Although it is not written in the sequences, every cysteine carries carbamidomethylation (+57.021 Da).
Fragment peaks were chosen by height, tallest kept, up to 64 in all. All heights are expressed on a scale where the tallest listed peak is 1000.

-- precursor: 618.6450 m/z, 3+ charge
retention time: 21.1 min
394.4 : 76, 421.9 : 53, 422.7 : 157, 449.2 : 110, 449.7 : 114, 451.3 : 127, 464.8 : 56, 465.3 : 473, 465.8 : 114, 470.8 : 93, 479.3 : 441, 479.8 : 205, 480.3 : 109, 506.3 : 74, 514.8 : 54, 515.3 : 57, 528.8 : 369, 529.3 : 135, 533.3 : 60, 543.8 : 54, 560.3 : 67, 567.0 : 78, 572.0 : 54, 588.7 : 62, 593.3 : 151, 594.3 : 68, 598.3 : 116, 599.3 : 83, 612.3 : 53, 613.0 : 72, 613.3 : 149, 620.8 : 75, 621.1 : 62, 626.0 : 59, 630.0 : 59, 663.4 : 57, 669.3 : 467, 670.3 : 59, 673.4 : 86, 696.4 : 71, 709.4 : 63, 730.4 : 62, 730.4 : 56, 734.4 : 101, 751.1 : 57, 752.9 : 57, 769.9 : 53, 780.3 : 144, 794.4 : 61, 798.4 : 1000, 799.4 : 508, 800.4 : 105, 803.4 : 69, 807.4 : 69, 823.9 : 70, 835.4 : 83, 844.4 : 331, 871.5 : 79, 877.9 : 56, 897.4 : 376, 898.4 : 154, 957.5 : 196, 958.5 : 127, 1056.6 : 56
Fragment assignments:
451.3 y3
598.3 y4
669.3 y5
798.4 y6
897.4 y7
449.2 y7++
730.4 b7
844.4 b8
422.7 b8++
957.5 b9
479.3 b9++
1056.6 b10
528.8 b10++
593.3 b11++
780.3 y6-H2O
670.3 y5 iso1
799.4 y6 iso1
898.4 y7 iso1
958.5 b9 iso1
Peptide call: GKVKEGMNIVEAM[Oxidation]ERF - 99%
Calculated mass: 1852.9175 Da
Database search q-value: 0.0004
From protein: Peptidyl-prolyl cis-trans isomerase A (PPIA, P62937)
Protein's organism: Homo sapiens
Precursor neutral mass: 1852.913 Da
Order not fixed by the main ion series: G1-M7, E14-F16

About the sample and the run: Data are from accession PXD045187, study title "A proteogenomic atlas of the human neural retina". The sample is from Homo sapiens. Experimental condition: material: neural retina; clinical group: healthy (no visual impairment). The protein sample was treated with chymotrypsin for digestion. For these measurements the instrument was timsTOF Pro 2. Fragment m/z values are accurate only to about 0.5.